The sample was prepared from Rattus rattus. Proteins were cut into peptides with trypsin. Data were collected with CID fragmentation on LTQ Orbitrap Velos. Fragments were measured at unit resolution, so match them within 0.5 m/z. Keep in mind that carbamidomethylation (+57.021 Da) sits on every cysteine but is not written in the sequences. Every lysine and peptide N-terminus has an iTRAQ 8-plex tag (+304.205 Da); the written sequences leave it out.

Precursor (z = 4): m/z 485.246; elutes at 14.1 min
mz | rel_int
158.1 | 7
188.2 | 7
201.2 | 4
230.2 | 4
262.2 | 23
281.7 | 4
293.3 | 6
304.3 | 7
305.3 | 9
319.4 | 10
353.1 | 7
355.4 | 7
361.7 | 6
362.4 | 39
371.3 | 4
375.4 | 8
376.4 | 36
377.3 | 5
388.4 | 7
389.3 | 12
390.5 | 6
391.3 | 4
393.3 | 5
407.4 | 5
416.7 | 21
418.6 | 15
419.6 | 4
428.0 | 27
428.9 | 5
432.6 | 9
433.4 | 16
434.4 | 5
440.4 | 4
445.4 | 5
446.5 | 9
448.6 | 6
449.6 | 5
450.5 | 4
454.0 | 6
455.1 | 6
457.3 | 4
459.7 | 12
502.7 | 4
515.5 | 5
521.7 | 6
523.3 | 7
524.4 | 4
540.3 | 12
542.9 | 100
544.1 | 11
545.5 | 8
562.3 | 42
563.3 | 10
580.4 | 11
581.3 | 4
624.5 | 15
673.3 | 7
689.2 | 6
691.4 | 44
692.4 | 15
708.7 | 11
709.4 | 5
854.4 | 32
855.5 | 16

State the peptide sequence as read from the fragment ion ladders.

Precursor: m/z 485.246; charge: 4+; neutral mass: 1936.955 Da.

Stepping through the y ions from the C-terminus, beginning from water plus a proton (19.018):
y2 304.3: +285.3 = tentatively E + R, or V + W, order unknown
y3 433.4: +129.1 = E
y4 562.3: +128.9 = E
y5 691.4: +129.1 = E
y6 854.4: +163.0 = Y
Subtracting the last y ion from MH+: 1083.6 = unidentified residues

In the b series, reading runs from the N-terminus and begins at a proton (1.007):
b1 376.4: +375.4 = A with the terminal +304.21
b2 523.3: +146.9 = a mass that would fit F, or M(+15.99)

Across the two ladders, b 523.3 to the complement of y 854.4: 561.3 = tentatively E + K(+304.21), order unknown

Putting the steps together: A{146.9}{561.3}YEEE{285.3}. This is not a full sequence.

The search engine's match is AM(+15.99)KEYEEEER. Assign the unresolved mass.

M(+15.99) weighs 147.035, for the gap of 146.9.
K(+304.21)E weighs 561.343, for the gap of 561.3.
ER weighs 285.144, for the gap of 285.3.
The whole peptide comes to 1936.966 Da, against 1936.955 measured.

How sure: 0.99
Peak annotations: 158.1 = y_1-NH3, 262.2 = b_2^2, 281.7 = y_4^2, 304.3 = y_2, 376.4 = b_1, 377.3 = b_1 13C, 428.0 = y_6^2, 433.4 = y_3, 434.4 = y_3 13C, 523.3 = b_2, 542.9 = b_4^2, 562.3 = y_4, 563.3 = y_4 13C, 624.5 = b_5^2, 673.3 = y_5-H2O, 691.4 = y_5, 692.4 = y_5 13C, 708.7 = y_8^2, 854.4 = y_6, 855.5 = y_6 13C